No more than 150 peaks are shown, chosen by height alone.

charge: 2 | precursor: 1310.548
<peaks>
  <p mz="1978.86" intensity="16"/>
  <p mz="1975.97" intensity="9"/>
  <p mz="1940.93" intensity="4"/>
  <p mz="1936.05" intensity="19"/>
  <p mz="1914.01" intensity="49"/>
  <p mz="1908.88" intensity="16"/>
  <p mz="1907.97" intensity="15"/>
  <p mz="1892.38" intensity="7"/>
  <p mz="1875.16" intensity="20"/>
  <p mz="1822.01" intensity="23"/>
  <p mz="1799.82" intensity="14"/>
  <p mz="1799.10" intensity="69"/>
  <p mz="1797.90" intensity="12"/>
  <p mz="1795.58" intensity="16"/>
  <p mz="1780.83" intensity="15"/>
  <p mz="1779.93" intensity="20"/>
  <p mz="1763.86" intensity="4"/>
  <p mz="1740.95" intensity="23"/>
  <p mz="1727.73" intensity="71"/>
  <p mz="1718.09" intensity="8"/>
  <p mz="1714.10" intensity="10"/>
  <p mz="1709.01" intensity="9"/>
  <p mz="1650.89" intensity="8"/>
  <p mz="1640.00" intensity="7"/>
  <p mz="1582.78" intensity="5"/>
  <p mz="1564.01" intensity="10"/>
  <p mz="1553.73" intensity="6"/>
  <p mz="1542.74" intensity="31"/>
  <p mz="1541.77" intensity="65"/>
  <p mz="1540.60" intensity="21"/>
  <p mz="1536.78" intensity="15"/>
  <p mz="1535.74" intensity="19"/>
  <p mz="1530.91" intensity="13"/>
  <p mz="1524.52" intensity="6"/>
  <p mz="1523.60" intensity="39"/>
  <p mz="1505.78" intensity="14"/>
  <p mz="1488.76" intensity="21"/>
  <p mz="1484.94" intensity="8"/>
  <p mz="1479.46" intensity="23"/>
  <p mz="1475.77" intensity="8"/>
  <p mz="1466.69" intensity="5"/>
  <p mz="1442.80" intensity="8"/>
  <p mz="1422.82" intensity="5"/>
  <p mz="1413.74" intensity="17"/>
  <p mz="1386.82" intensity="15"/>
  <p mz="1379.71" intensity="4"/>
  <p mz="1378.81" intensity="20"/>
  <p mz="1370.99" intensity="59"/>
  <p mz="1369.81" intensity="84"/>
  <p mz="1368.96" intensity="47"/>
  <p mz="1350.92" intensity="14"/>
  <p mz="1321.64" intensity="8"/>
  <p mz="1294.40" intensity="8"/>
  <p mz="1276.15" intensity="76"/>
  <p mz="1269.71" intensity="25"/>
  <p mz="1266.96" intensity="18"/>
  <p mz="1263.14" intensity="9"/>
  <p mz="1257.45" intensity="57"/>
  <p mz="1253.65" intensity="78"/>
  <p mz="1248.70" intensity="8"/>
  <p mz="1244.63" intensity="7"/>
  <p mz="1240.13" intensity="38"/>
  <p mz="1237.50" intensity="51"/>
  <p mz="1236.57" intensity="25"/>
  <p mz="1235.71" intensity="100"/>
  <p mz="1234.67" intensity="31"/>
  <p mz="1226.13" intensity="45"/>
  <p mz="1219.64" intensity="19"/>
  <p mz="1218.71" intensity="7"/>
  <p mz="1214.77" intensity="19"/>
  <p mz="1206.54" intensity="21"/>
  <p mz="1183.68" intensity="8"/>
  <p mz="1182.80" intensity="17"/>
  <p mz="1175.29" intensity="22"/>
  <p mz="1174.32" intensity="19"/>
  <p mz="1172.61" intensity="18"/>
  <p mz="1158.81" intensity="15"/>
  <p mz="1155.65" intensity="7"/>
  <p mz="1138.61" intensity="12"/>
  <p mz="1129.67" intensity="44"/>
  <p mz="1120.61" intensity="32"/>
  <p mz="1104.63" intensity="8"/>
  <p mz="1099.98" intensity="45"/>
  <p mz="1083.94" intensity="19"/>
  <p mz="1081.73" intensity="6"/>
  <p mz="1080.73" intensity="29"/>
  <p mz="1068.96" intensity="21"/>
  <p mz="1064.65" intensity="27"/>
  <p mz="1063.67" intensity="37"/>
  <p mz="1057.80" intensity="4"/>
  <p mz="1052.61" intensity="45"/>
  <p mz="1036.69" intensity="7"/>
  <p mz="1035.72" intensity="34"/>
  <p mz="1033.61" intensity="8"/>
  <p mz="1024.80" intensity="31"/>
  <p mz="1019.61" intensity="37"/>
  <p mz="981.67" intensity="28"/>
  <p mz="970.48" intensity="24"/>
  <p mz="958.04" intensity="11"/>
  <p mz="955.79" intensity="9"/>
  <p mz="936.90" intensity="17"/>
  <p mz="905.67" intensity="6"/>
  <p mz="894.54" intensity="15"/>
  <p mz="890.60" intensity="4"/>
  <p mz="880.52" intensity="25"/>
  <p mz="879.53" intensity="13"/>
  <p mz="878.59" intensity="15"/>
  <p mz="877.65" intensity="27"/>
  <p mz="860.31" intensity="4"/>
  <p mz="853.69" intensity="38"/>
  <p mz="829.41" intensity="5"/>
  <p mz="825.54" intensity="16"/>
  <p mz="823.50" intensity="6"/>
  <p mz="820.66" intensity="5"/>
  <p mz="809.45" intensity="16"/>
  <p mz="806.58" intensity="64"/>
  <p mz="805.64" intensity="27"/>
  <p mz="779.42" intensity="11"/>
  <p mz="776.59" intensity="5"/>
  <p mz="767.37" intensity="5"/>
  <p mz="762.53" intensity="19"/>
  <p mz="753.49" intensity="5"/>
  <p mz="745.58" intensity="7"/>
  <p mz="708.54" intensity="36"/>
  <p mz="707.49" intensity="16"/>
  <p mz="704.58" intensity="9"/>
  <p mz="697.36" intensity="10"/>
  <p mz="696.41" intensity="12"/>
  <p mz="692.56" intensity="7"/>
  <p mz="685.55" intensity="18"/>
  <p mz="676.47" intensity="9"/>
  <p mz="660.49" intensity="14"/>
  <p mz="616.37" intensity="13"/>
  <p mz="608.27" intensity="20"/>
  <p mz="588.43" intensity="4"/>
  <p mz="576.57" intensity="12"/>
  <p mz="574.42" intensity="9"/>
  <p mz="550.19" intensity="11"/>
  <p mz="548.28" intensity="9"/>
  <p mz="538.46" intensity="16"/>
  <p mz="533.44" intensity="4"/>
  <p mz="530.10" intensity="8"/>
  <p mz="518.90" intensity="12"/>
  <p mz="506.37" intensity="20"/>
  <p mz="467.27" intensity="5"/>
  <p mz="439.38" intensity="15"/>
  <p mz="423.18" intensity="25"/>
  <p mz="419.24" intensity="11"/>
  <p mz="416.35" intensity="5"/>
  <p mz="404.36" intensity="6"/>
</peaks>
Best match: QQQAHDDAWGDWNNEEYEGSLK (confidence 0.90)
Intensity explained: 7%; Cleavages seen: 8 of 21; Protein's organism: Drosophila melanogaster; Order taken from the database: Q1-D6, G10-E15, G19-K22
Assignments:
- b21++ or y21-H2O++, 1237.50
- b6+, 708.54
- y13+, 1540.60
- b15+, 1795.58
- y7+, 825.54
- b8+, 894.54
- y6+, 696.41
- y15+, 1797.90
- y4+, 404.36
- b7+, 823.50
- y12-NH3+, 1466.69
- y5+, 533.44

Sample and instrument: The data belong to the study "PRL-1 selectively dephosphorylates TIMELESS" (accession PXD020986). This sample is of Drosophila melanogaster origin. Sample details: strain: S2; material: cells, immunoprecipitated gel band. Enzymatic digestion was performed using trypsin. Instrument used: LTQ Orbitrap Elite. Fragmentation used: CID. Fragments were measured at unit resolution, so match them within 0.5 m/z.